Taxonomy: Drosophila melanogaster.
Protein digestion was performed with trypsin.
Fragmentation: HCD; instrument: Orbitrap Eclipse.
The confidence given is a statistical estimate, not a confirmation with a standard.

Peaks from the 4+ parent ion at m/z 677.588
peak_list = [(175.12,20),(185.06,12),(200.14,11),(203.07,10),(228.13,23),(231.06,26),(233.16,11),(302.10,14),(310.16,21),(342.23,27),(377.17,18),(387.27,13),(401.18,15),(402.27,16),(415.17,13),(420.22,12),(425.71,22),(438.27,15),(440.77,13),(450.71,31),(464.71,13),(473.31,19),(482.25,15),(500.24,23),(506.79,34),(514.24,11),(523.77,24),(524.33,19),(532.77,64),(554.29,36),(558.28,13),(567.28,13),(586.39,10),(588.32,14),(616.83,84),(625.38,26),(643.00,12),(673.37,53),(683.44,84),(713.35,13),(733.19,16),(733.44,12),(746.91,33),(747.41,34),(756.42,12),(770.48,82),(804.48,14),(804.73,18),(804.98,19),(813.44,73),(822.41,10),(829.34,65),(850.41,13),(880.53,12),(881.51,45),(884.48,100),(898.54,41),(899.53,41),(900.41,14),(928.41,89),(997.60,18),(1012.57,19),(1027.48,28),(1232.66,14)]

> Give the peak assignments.
175.12 [y1] | 200.14 [KA internal] | 203.07 [a2] | 231.06 [b2] | 302.10 [b3] | 387.27 [y3] | 420.22 [GYKA internal] | 425.71 [b8++] | 482.25 [b9++] | 506.79 [y9++] | 523.77 [b10-H2O++] | 524.33 [y4] | 532.77 [b10++] | 588.32 [y10++] | 616.83 [y11++] | 625.38 [y5] | 673.37 [y12++] | 713.35 [b7] | 746.91 [y13++] | 747.41 [y13++ isotope] | 756.42 [y6] | 813.44 [y7] | 822.41 [y14++] | 850.41 [b8] | 884.48 [y8] | 1012.57 [y9] | 1232.66 [y11]

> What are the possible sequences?
1. DDASKPVHLTC[+47.9847]FIGYKAGMTHIVR [90%]